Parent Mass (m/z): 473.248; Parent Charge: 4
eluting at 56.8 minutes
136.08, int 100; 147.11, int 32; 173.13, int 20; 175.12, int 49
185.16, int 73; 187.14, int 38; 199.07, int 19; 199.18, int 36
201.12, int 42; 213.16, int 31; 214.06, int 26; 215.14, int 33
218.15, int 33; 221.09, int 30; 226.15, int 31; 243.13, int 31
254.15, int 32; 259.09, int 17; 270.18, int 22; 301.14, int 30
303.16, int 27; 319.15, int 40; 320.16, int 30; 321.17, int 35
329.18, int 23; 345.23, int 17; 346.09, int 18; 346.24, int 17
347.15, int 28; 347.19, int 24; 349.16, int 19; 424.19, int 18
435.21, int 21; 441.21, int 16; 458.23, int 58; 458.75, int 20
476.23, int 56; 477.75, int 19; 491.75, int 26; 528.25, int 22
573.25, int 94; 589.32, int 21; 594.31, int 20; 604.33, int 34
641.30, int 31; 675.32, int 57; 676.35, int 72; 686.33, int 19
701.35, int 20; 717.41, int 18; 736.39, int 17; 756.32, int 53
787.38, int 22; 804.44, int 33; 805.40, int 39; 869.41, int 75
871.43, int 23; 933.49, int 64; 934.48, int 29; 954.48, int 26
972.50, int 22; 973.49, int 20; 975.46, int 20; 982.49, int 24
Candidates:
1. KKVDDDLGTIESLEEAK (90%)
Modified residues: none | Elemental formula: C80H136N20O32 | Calculated mass: 1888.9630 Da | Explained intensity: 25% | Neutral mass: 1888.963 Da
Explained peaks:
y1 147.11
y2-NH3 201.12
y2 218.15
y3-H2O 329.18
DDD internal 346.09
y3 347.19
y4-H2O 458.23
y4 476.23
b9-H2O(2+) 477.75
y5 589.32
y6 676.35
b6 701.35
y7-H2O 787.38
y7 805.40
b9-H2O 954.48
b9 972.50

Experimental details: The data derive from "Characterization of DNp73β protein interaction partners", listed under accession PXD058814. The sample comes from Homo sapiens. Sample details: strain: Saos-2; material: cells; extract: co-immunoprecipitate. Digestion protease: trypsin. The spectra come from Q Exactive HF, and fragmentation was by HCD.